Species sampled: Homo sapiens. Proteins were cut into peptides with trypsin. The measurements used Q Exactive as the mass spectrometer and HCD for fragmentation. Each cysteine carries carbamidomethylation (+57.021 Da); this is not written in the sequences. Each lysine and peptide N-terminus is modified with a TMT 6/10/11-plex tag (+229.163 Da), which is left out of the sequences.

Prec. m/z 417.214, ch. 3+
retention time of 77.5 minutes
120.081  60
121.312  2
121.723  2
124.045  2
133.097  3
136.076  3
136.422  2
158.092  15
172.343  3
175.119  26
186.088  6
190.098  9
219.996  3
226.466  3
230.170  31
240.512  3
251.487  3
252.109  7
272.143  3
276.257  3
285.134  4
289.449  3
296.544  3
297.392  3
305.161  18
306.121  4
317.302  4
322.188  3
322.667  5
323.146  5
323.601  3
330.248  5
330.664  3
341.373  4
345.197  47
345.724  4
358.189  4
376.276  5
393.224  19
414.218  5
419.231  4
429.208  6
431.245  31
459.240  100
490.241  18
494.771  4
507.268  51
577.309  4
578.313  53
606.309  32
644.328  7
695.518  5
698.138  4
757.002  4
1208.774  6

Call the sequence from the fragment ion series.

A neutral mass of 1248.620 Da follows from the precursor at m/z 417.214 with charge 3+.

y-ion ladder, read starting at the C-terminus, from H2O plus a proton (19.018):
y1 175.119: +156.101 = R
y2 322.188: +147.069 = F
y3 393.224: +71.036 = A
y4 507.268: +114.044 = N
y5 644.328: +137.060 = H
From the final y ion to the full peptide (MH+): 605.30 = an unread stretch

Reading the b ions from the N-terminus, with a proton (1.007) as the start:
b1 345.197: +344.190 = D with the terminal +229.16
b2 459.240: +114.043 = N
b3 606.309: +147.069 = F

The peptide in the match is DNFHNAFR, at 1248.620 Da by calculation.

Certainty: 99%
Peak identities:
ion	m/z
Imm-F	120.081
y1-17	158.092
y1	175.119
internal NA	186.088
tag ion	230.170
internal HN	252.109
internal FH	285.134
y2-17	305.161
y2	322.188
y5^2	322.667
internal HNA	323.146
b1	345.197
y3	393.224
b5^2	429.208
a2	431.245
b2	459.240
y4-17	490.241
y4	507.268
a3	578.313
b3	606.309
y5	644.328